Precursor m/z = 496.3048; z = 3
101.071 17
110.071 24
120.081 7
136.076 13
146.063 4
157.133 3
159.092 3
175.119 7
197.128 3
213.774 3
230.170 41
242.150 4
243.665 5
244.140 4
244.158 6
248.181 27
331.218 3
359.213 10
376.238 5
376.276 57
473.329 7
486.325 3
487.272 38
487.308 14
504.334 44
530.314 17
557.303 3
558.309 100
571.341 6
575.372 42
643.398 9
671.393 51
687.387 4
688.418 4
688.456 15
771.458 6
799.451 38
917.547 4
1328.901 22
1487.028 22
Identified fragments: imm Q at 101.07 | intact tag at 230.17 | int. LQ at 242.15 | y2-17^2 at 244.16 | a1 at 331.22 | b1 at 359.21 | y1 at 376.28 | y2-18 at 486.33 | b2 at 487.27 | y2-17 at 487.31 | y2 at 504.33 | a3 at 530.31 | b3 at 558.31 | y3 at 575.37 | a4 at 643.40 | b4 at 671.39 | y4 at 688.46 | a5 at 771.46 | b5 at 799.45
Top hit: [+229.1629]-EQALQLAQK[+229.1629] (prob. 99%)
PTMs: a TMT 6/10/11-plex tag on the N-terminus and a TMT 6/10/11-plex tag on K9; Molecular formula: C60[13C]8H117N15[15N]2O19; Calculated mass: 1485.8921 Da; Explained intensity: 74%; Backbone bonds with an ion: 8 of 8; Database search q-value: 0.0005

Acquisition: The sample is from Homo sapiens. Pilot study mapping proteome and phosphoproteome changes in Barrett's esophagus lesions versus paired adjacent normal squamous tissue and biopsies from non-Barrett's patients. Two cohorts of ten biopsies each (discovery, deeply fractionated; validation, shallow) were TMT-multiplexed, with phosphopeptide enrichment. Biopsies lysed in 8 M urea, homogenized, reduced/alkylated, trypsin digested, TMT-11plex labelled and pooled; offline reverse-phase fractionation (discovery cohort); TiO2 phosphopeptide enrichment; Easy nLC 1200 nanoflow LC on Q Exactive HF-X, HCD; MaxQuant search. Sample conditions: material: esophageal biopsy; multiplexed: Barrett's esophagus, paired adjacent normal and non-Barrett's control biopsies. Proteolysis was carried out with trypsin. The data come from Q Exactive HF-X. Processing: isotope clusters collapsed and converted to charge 1; other peaks left as measured.